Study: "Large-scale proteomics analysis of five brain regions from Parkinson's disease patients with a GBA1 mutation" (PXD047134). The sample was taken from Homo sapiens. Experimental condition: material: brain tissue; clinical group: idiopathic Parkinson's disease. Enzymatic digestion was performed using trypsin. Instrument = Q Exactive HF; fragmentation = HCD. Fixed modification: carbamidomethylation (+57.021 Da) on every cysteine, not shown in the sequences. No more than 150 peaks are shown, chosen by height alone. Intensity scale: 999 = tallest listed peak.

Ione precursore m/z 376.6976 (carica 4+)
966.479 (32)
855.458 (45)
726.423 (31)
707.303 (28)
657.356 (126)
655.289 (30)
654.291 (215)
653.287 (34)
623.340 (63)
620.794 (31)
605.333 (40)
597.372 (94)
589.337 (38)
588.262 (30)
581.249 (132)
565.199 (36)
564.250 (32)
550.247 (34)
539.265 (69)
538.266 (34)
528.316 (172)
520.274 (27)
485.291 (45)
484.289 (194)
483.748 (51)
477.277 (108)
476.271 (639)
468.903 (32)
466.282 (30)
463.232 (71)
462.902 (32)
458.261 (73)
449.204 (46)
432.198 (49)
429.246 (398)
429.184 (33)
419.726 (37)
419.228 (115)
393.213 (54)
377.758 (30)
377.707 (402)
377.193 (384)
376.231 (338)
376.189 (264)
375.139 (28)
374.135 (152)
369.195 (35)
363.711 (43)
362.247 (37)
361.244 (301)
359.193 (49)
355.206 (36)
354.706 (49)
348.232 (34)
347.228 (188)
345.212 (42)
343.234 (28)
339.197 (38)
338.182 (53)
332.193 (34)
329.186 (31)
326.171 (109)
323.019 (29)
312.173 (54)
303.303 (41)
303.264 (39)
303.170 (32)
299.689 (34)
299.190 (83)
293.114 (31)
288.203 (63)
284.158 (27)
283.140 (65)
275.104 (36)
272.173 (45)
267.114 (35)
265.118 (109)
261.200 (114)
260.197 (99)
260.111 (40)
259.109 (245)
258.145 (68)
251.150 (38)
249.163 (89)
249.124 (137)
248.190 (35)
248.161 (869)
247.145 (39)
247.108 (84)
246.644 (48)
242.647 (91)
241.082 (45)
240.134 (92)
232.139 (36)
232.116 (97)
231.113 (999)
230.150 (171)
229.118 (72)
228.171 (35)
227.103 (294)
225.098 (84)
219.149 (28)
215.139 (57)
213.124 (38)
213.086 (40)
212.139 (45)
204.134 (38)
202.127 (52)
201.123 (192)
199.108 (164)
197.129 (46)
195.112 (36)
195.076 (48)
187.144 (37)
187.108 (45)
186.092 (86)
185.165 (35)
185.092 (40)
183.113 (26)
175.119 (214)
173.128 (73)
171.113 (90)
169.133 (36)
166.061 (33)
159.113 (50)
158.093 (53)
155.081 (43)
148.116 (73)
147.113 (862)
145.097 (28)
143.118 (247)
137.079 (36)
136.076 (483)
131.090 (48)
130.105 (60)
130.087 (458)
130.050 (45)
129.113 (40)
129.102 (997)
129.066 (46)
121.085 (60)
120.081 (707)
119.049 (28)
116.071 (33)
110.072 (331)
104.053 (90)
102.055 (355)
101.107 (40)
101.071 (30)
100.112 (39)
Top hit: VKEYEEEIHSLK, very strong, 99%
PTMs: none
Formula: C67H106N16O23
Calculated monoisotopic mass: 1502.7617 Da
Explained intensity: 29%
Cleavages seen: 10 of 11
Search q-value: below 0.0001
Protein: Ras/Rap GTPase-activating protein SynGAP (SYNGAP1, Q96PV0)
Species: Homo sapiens
Precursor neutral mass: 1502.761 Da
Labelled peaks:
- K immonium, 101.107
- E immonium, 102.055
- H immonium, 110.072
- y1-H2O, 129.102
- y1-NH3, 130.087
- y1-NH3 isotope, 131.090
- Y immonium, 136.076
- Y immonium isotope, 137.079
- y1, 147.113
- y1 isotope, 148.116
- b2, 228.171
- y4^2+, 242.647
- y2, 260.197
- y5^2+, 299.190
- y5^2+ isotope, 299.689
- internal-IHS, 338.182
- y3, 347.228
- y3 isotope, 348.232
- y6-H2O^2+, 354.706
- y6-H2O^2+ isotope, 355.206
- y6^2+, 363.711
- y7-H2O^2+, 419.228
- y7-H2O^2+ isotope, 419.726
- y4-H2O, 466.282
- y11^3+, 468.903
- y8-H2O^2+, 483.748
- y4, 484.289
- y4 isotope, 485.291
- b4, 520.274
- internal-KEYE, 550.247
- y5, 597.372
- y7, 855.458